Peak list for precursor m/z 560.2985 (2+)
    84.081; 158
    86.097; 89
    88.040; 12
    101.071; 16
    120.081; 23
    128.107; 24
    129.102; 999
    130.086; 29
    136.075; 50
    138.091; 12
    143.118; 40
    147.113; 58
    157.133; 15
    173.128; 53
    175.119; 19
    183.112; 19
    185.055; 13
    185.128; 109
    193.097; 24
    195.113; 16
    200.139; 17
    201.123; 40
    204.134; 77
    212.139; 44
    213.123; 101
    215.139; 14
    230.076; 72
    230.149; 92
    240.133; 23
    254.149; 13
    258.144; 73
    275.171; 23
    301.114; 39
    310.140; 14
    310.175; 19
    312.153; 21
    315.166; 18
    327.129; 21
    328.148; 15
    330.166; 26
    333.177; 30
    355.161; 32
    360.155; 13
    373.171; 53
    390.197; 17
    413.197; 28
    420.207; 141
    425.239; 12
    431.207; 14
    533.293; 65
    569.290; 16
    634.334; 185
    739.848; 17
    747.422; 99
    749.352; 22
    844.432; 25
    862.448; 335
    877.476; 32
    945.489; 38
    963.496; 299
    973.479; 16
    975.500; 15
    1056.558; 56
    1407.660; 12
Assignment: (cam)-VTDLTLSEGK
Match confidence: moderate
Neutral mass: 1118.582 Da
Marked peaks:
    84.081; 158 = immonium K-NH3
    86.097; 89 = immonium L/I
    88.040; 12 = immonium D
    101.071; 16 = n/a
    120.081; 23 = n/a
    128.107; 24 = n/a
    129.102; 999 = a1
    130.086; 29 = y1-NH3
    136.075; 50 = n/a
    138.091; 12 = n/a
    143.118; 40 = n/a
    147.113; 58 = y1
    157.133; 15 = n/a
    173.128; 53 = internal LS-CO
    175.119; 19 = n/a
    183.112; 19 = internal LS-H2O
    185.055; 13 = n/a
    185.128; 109 = n/a
    193.097; 24 = n/a
    195.113; 16 = n/a
    200.139; 17 = n/a
    201.123; 40 = internal LS
    204.134; 77 = y2
    212.139; 44 = n/a
    213.123; 101 = n/a
    215.139; 14 = internal LT
    230.076; 72 = n/a
    230.149; 92 = a2
    240.133; 23 = b2-H2O
    254.149; 13 = n/a
    258.144; 73 = b2
    275.171; 23 = n/a
    301.114; 39 = n/a
    310.140; 14 = n/a
    310.175; 19 = n/a
    312.153; 21 = internal TDL-H2O
    315.166; 18 = y3-H2O
    327.129; 21 = n/a
    328.148; 15 = n/a
    330.166; 26 = internal TDL
    333.177; 30 = y3
    355.161; 32 = b3-H2O
    360.155; 13 = n/a
    373.171; 53 = b3
    390.197; 17 = n/a
    413.197; 28 = n/a
    420.207; 141 = y4
    425.239; 12 = n/a
    431.207; 14 = n/a
    533.293; 65 = y5
    569.290; 16 = b5-H2O
    634.334; 185 = y6
    739.848; 17 = n/a
    747.422; 99 = y7
    749.352; 22 = n/a
    844.432; 25 = y8-H2O
    862.448; 335 = y8
    877.476; 32 = n/a
    945.489; 38 = y9-H2O
    963.496; 299 = y9
    973.479; 16 = b9
    975.500; 15 = n/a
    1056.558; 56 = n/a
    1407.660; 12 = n/a

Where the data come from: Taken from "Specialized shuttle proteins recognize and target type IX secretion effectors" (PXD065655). Species sampled: Flavobacterium johnsoniae. Sample conditions: strain: CJ1827 (streptomycin-resistant derivative of ATCC 17061); material: cell lysate; medium: Casitone Yeast Extract (CYE); extract: anti-GFP co-immunoprecipitation after DSSO cross-linking. Protein cleavage by trypsin. Run on Q Exactive Plus. Fragment peaks have been charge-reduced to 1+ wherever their charge could be determined.